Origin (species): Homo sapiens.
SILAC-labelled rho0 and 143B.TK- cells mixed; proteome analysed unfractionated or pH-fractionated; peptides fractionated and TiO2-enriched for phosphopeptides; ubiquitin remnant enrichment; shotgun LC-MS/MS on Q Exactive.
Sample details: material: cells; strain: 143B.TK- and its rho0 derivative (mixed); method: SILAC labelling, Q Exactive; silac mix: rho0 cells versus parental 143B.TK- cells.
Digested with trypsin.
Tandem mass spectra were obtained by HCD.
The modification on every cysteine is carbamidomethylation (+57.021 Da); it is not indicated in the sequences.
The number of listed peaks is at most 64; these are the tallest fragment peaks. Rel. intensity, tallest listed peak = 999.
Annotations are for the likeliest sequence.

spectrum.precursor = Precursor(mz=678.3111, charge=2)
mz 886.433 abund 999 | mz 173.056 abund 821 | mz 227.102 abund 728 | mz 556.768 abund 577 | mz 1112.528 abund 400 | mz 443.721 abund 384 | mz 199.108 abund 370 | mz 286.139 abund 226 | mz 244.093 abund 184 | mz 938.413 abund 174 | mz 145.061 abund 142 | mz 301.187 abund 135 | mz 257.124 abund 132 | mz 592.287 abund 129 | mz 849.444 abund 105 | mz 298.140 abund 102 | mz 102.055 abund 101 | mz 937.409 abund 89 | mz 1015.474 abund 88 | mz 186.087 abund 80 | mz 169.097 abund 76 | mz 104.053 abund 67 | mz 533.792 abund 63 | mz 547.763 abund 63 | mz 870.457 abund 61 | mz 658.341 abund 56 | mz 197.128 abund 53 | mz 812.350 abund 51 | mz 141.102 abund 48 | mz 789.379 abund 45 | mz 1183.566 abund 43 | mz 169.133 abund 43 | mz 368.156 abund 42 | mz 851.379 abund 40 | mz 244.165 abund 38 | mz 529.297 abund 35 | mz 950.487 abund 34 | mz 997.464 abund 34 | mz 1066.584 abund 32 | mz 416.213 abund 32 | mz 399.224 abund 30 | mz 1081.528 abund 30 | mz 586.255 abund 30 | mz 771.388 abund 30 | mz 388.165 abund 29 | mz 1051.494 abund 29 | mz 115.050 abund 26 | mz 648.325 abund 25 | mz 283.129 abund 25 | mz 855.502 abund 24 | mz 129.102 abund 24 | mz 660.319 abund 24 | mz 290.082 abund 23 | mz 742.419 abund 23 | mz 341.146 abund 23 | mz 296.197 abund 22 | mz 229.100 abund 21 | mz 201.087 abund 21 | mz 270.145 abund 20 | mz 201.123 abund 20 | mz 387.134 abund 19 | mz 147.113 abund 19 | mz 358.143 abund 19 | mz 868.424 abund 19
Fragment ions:
886.433 → y8
173.056 → b1
227.102 → PE internal
556.768 → y10^2+
1112.528 → y10
443.721 → y8^2+
199.108 → PE-CO internal
286.139 → LDG internal
244.093 → b2
145.061 → a1
301.187 → y3
592.287 → y11^2+
298.140 → APE internal
102.055 → Imm-E
1015.474 → y9
169.097 → AP internal
104.053 → Imm-M
547.763 → y10-H2O^2+
658.341 → y6
141.102 → AP-CO internal
789.379 → y7
1183.566 → y11
244.165 → y2
529.297 → y5
997.464 → y9-H2O
416.213 → y4
586.255 → PMELD internal
129.102 → y1-H2O
341.146 → b3
229.100 → PM internal
147.113 → y1
358.143 → EPM internal
868.424 → y8-H2O
Top candidate: [Carbamyl]-EAPEPMELDGPK, almost certain
Monoisotopic mass: 1354.6075 Da
Matched intensity: 81%
Bonds covered: 11 of 11
Protein: Signal transducer and activator of transcription 1-alpha/beta (STAT1, P42224)
Location: 686-697
Protein's organism: Homo sapiens
Residues the ladder does not order: none